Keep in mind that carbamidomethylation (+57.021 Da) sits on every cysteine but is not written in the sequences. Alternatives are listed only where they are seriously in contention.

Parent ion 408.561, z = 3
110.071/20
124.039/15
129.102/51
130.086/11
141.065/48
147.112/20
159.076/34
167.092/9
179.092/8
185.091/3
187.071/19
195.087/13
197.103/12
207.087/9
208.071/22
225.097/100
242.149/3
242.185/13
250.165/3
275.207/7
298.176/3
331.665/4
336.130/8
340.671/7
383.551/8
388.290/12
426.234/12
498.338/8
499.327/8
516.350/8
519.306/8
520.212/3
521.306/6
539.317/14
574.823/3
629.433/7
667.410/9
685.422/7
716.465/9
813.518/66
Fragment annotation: 147.112 y(1) +K, 275.207 y(2) +K, 388.290 y(3) +L, 516.350 y(4) +Q, 629.433 y(5) +L, 716.465 y(6) +S, 813.518 y(7) +P, 519.306 y(9)^2+ +SH, 187.071 b(2) +GQ[+0.9840], 129.102 y(1)-H2O, 130.086 y(1)-NH3, 498.338 y(4)-H2O, 499.327 y(4)-NH3, 250.165 y(4)-NH3^2+, 574.823 y(10)-H2O^2+, 159.076 a(2), 298.176 PSL internal, 426.234 PSLQ internal, 539.317 PSLQL internal, 667.410 PSLQLK internal, 110.071 imm H
Proposed peptides:
  GQ[+0.9840]SHPSLQLKK [0.99]
Mods: deamidation on Q2
Intensity explained: 53%
Backbone bonds with an ion: 8 of 10
Source protein: Interleukin-37 (IL37, Q9NZH6)
Protein positions: 127-137
Measured neutral mass: 1222.661 Da
Order not fixed by the main ion series: G1-Q2, S3-H4

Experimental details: The sample derives from Homo sapiens. Digest: trypsin. Peptides were fragmented with HCD.